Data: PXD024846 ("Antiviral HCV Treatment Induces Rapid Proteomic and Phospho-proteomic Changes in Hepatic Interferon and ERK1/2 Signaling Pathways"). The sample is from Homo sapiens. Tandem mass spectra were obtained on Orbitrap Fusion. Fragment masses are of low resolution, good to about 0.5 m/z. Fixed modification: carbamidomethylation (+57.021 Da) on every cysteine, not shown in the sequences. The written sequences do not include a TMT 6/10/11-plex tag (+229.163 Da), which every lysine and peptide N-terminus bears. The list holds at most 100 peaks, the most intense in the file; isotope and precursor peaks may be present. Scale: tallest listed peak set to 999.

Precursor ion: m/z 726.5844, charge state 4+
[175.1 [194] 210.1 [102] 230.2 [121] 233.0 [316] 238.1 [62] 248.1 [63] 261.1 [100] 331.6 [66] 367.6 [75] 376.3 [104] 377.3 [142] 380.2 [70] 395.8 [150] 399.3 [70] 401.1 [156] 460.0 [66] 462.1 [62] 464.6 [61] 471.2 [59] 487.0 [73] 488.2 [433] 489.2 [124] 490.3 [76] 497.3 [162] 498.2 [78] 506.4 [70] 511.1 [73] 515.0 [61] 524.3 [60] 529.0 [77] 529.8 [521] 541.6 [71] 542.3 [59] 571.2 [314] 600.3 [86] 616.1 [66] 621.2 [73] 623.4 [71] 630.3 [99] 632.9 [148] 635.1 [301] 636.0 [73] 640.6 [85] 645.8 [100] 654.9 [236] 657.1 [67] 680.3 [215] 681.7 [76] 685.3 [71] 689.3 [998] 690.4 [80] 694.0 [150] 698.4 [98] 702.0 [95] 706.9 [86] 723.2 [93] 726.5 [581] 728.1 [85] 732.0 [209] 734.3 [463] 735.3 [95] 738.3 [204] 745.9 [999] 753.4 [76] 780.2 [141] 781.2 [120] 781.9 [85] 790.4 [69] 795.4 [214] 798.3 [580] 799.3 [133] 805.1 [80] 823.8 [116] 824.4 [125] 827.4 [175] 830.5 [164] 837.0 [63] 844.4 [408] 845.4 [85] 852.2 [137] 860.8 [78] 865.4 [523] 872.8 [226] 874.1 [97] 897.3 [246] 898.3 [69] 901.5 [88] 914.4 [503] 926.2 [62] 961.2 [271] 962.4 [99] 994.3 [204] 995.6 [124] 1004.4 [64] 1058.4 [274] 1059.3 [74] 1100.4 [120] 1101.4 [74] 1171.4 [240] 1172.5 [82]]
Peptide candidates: {"FFSSETTAAHS[Phospho]LVGTPYYM[Oxidation]SPER": 0.65, "FFSSETT[Phospho]AAHSLVGTPYYM[Oxidation]SPER": 0.15, "FFSSET[Phospho]TAAHSLVGTPYYM[Oxidation]SPER": 0.10}
Protein's organism: Homo sapiens
Peak assignments (top candidate): [(175.1, "y1"), (401.1, "y3"), (488.2, "y4"), (635.1, "y5"), (798.3, "y6"), (961.2, "y7"), (1058.4, "y8"), (529.8, "y8(2+)"), (377.3, "b1"), (524.3, "b2"), (698.4, "b4"), (827.4, "b5"), (1100.4, "b8"), (1171.4, "b9"), (654.9, "b10(2+)"), (738.3, "b11(2+)"), (844.4, "b13(2+)"), (872.8, "b14(2+)"), (471.2, "y4-17"), (680.3, "b4-18"), (689.3, "b11-98(2+)"), (745.9, "b12-98(2+)"), (823.8, "b14-98(2+)"), (914.4, "b15-18(2+)"), (1004.4, "b17-98(2+)"), (702.0, "parent-98(4+)"), (489.2, "y4 M+1"), (636.0, "y5 M+1"), (799.3, "y6 M+1"), (962.4, "y7 M+1"), (1059.3, "y8 M+1"), (1101.4, "b8 M+1"), (1172.5, "b9 M+1")]